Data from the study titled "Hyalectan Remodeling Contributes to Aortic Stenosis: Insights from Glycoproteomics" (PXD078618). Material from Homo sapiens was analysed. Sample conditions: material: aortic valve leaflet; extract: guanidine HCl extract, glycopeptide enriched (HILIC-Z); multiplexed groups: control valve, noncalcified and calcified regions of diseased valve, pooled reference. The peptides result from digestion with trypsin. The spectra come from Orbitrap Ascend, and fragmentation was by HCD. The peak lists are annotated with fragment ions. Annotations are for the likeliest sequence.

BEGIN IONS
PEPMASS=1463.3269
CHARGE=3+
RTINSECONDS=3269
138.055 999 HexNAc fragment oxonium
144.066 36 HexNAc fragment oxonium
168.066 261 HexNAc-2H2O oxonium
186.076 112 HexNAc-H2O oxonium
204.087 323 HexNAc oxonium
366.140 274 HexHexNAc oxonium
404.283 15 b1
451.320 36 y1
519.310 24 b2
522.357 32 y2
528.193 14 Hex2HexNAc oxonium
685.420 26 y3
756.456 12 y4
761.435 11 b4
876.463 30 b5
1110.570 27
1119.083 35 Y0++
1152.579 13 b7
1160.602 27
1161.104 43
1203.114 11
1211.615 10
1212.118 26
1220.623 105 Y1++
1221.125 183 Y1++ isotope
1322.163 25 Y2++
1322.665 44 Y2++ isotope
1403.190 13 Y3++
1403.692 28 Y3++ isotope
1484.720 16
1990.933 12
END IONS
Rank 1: [TMTpro]-VDLEDFENNTAYAK[TMTpro], glycosylated (about 2150 Da of glycan, composition uncertain), taking the precursor as the M+1 isotope peak
Estimated confidence: 90%